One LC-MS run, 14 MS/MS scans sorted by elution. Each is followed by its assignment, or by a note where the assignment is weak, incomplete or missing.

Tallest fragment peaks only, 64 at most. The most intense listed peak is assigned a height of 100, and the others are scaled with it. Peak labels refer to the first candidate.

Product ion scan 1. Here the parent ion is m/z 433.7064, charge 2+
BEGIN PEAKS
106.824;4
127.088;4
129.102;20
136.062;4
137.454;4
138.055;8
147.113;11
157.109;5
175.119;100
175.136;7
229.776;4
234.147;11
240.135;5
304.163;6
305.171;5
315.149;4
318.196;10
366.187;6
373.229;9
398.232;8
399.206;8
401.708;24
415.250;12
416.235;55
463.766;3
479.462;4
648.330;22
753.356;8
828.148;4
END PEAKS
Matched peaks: none
Peptide: no confident match

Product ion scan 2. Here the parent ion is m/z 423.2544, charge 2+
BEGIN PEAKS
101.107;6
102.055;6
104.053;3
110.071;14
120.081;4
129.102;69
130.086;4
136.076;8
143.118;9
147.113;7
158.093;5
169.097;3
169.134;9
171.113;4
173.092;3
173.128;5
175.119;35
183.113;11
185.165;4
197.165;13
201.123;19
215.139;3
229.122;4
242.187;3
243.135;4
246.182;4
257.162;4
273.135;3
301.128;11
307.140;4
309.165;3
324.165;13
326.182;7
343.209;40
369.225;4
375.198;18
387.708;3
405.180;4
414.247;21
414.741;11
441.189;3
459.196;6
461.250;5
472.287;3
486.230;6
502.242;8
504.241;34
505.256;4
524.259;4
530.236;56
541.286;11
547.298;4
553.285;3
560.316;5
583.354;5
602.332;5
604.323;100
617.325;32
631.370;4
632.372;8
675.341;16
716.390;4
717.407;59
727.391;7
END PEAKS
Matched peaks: 175.119: y1 +R, 547.298: y5, 604.323: y6 +G, 717.407: y7 +I, 242.187: b2 +KI, 158.093: y1-NH3, 257.162: y2-NH3, 101.107: a1, 414.247: precursor-H2O++, 414.741: precursor-NH3++
Peptide: KIGCAVVR
Match confidence: moderate, 70%
Likely also present: EVIEAER, 2+, precursor 423.22. Ions: 375.198: y3, 504.241: y4, 617.325: y5, 716.390: y6

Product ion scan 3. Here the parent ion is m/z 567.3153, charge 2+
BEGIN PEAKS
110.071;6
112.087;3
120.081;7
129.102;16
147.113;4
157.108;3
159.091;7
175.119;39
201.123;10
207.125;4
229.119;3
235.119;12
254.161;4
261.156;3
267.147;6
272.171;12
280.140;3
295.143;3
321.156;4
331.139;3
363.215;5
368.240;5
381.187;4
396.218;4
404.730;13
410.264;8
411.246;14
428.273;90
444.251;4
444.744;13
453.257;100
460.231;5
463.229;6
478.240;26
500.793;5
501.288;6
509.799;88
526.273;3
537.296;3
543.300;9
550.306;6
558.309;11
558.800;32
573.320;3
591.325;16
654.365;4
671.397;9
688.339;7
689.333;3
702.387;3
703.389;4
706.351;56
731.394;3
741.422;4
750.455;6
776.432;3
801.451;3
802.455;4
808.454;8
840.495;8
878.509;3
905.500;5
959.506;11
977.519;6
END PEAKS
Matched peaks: none
Peptide: no confident match

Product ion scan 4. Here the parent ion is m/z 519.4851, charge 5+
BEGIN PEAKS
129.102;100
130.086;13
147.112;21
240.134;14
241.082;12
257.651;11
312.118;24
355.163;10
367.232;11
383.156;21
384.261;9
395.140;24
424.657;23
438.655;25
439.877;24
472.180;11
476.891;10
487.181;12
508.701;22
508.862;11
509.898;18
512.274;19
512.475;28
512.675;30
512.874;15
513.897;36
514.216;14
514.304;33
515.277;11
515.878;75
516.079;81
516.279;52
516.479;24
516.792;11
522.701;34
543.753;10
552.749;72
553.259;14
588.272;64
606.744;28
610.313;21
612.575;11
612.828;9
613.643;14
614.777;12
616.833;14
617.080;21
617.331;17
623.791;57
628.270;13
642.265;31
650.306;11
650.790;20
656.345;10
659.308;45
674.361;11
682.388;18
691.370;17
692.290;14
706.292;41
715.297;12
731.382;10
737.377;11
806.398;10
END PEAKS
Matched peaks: none
Peptide: unknown

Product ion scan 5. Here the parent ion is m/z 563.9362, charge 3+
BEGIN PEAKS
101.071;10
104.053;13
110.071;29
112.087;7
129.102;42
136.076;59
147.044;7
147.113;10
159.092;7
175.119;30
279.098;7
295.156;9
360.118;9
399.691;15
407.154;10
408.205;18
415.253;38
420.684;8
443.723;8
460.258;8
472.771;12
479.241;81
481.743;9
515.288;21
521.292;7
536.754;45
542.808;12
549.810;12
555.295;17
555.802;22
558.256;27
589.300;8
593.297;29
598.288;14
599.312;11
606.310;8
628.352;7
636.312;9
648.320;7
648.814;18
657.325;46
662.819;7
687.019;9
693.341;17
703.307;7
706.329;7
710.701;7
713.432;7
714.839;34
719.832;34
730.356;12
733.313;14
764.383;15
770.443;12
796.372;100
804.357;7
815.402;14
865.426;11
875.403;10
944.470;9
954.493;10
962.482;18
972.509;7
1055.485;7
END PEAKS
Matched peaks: none
Peptide: unassigned

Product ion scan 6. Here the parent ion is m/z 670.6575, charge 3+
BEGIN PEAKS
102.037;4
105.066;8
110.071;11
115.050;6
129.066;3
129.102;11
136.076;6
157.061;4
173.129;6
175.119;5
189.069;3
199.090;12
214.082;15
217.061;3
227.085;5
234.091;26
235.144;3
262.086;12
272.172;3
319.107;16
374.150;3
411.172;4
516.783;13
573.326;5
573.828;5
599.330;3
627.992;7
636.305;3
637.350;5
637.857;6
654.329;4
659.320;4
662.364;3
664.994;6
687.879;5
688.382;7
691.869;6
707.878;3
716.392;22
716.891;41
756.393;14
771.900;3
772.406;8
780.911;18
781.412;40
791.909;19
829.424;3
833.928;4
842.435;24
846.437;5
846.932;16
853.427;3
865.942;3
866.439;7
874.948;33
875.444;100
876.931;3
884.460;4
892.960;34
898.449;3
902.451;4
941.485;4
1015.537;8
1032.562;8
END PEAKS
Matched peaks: none
Peptide: no reliable match

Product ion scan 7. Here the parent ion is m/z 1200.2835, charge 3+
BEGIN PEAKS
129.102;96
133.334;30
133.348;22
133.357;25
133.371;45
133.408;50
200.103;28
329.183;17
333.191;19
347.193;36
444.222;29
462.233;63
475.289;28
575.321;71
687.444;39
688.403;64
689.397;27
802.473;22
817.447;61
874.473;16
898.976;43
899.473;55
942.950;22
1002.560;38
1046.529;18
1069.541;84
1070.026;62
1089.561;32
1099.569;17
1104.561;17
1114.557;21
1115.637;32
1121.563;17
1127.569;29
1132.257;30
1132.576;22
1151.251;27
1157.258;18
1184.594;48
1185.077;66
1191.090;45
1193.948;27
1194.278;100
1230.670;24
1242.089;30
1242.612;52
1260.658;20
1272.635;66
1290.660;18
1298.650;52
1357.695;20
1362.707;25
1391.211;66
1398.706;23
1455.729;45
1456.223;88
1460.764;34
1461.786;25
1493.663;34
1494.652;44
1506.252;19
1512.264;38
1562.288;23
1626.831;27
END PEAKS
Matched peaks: none
Peptide: no confident match

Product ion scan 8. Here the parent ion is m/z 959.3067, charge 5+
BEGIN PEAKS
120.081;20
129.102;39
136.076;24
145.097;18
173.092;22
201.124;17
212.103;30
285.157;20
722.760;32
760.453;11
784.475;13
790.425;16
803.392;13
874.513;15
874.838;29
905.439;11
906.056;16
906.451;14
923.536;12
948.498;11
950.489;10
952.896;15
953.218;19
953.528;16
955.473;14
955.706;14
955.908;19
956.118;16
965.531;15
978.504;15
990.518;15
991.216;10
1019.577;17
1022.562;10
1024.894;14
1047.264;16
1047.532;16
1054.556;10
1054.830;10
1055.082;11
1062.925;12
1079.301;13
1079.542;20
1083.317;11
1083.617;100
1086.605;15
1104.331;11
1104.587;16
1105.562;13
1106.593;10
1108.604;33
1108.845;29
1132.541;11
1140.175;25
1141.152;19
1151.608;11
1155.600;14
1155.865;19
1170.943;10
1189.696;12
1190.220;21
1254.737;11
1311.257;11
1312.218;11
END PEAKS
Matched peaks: none
Peptide: unidentified

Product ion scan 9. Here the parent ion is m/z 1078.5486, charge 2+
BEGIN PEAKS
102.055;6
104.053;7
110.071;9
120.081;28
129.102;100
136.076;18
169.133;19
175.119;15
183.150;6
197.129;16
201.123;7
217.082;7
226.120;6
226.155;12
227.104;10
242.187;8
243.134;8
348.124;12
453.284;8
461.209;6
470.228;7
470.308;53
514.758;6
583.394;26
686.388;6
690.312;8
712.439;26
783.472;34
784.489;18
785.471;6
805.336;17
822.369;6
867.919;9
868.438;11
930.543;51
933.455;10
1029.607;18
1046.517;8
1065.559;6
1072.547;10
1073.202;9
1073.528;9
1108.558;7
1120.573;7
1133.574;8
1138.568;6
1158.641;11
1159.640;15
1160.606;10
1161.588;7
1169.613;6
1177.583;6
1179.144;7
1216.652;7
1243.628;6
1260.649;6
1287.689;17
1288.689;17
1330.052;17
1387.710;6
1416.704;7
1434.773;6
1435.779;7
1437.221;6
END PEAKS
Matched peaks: none
Peptide: no confident match

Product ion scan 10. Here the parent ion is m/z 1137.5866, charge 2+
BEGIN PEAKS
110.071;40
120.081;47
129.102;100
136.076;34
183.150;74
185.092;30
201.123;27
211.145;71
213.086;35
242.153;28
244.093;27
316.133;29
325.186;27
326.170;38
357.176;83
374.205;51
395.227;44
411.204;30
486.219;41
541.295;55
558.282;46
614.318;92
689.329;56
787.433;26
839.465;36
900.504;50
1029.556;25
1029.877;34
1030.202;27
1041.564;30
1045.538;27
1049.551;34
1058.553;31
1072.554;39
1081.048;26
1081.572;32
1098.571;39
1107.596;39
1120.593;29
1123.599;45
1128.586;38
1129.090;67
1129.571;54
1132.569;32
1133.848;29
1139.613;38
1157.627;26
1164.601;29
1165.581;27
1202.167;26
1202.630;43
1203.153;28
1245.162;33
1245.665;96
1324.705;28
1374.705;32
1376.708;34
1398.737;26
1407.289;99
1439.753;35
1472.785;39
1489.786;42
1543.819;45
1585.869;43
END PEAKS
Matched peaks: none
Peptide: unknown

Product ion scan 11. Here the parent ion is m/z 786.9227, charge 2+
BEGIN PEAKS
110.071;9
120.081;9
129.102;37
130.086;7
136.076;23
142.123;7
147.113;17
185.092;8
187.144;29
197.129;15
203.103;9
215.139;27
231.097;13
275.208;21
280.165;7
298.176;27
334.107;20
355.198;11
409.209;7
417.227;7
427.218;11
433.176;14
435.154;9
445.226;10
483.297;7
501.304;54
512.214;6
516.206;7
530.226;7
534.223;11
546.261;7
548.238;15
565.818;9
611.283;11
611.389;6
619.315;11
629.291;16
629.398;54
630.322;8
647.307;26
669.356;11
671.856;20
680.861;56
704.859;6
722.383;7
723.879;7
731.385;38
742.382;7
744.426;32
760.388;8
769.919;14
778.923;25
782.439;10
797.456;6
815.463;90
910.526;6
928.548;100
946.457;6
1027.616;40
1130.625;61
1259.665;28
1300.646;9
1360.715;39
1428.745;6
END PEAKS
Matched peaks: none
Peptide: no peptide assigned

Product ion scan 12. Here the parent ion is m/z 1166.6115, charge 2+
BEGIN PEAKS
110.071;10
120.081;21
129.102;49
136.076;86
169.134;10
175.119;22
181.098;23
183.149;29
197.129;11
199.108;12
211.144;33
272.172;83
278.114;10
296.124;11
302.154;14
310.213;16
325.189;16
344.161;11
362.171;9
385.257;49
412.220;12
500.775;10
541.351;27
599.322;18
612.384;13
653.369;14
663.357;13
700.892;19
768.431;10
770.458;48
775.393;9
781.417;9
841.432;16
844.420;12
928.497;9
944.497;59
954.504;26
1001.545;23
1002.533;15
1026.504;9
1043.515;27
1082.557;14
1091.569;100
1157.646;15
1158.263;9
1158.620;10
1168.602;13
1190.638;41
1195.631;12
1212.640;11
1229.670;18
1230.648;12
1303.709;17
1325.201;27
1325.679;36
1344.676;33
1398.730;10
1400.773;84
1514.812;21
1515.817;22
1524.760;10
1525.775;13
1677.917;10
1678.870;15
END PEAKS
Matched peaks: none
Peptide: unknown

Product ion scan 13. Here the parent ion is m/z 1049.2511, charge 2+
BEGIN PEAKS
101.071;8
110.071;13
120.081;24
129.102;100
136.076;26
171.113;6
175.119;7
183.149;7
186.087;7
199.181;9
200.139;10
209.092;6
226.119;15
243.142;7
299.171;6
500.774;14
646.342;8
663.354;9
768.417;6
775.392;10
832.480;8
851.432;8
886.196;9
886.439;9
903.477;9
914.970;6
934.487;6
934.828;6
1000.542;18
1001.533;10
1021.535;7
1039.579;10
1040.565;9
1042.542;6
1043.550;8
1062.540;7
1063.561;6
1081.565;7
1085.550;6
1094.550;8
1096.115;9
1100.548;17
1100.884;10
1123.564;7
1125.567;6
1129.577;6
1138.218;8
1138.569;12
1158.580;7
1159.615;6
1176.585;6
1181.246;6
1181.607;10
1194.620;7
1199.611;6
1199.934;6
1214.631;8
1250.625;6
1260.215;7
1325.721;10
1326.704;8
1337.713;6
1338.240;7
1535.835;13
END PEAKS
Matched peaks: none
Peptide: no reliable match

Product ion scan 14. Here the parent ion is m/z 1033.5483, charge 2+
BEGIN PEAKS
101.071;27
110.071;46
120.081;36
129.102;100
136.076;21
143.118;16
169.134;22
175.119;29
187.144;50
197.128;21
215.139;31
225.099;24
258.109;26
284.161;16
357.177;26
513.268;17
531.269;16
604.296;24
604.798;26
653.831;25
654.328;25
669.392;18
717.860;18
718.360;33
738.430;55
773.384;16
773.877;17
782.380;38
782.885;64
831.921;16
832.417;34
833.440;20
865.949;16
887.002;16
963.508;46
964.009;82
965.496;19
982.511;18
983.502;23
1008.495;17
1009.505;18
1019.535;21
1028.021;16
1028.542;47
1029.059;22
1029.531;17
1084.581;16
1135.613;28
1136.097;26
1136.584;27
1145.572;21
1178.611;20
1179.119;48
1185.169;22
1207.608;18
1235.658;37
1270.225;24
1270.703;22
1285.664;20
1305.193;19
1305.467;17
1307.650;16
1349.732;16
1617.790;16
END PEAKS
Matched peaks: none
Peptide: no reliable match

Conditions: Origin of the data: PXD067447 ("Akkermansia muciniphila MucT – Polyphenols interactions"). The sample derives from Akkermansia muciniphila ATCC BAA-835. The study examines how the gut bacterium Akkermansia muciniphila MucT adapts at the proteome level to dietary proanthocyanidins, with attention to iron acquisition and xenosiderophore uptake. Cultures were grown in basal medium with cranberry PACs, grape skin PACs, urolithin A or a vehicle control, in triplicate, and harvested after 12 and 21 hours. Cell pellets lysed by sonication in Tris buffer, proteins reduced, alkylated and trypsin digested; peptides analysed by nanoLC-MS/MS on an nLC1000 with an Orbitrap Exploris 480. Recorded for this sample: strain: MucT (ATCC BAA-835); material: cells; medium: basal medium; treatment: vehicle control; time: 12 h. Protease for the digest: trypsin. Mass spectrometer Orbitrap Exploris 480, fragmentation HCD.